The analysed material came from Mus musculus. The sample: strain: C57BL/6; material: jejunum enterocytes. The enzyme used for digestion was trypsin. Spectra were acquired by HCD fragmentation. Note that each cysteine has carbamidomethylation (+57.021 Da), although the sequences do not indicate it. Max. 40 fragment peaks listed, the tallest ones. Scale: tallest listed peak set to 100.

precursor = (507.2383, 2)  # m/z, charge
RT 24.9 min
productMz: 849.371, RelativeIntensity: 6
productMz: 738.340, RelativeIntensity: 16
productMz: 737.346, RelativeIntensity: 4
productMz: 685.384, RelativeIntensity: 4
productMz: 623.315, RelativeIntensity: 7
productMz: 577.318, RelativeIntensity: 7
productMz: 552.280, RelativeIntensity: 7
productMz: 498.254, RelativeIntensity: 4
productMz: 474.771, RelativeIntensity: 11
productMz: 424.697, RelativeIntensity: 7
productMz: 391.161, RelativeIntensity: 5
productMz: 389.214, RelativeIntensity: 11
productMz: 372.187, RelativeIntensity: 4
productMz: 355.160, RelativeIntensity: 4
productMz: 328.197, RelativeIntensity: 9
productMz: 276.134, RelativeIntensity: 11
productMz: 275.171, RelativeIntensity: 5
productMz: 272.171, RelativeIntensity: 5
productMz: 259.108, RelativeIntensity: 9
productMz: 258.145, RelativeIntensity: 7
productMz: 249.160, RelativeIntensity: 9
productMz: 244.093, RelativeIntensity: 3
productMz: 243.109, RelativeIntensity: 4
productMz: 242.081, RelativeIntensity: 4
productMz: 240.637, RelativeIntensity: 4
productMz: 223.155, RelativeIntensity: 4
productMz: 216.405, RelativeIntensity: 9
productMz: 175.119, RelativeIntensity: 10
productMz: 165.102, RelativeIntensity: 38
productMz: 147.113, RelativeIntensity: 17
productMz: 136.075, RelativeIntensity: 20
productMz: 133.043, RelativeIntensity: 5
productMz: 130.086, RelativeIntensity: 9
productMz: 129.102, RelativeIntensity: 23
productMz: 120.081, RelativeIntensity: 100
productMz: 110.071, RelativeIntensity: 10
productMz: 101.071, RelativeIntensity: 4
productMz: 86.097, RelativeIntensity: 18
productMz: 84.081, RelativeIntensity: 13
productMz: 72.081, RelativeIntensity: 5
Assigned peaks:
147.11 → y1+ +K
275.17 → y2+ +Q
389.21 → y3+ +N
552.28 → y4+ +Y
623.32 → y5+ +A
738.34 → y6+ +D
276.13 → b2+ +FQ
391.16 → b3+ +D
129.10 → y1-H2O+
130.09 → y1-NH3+
258.15 → y2-NH3+
372.19 → y3-NH3+
849.37 → y7-NH3+
424.70 → y7-H2O++
259.11 → b2-NH3+
243.11 → internal-NQ
244.09 → internal-QD
84.08 → Imm-K-NH3
101.07 → Imm-Q
120.08 → Imm-F
136.08 → Imm-Y
Top hit: FQDAYNQK [almost certain]
Formula: C45H64N12O15; Calculated monoisotopic mass: 1012.4614 Da; Intensity explained: 64%; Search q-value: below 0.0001; Measured neutral mass: 1012.462 Da; Residues whose order the peaks leave open: F1-Q2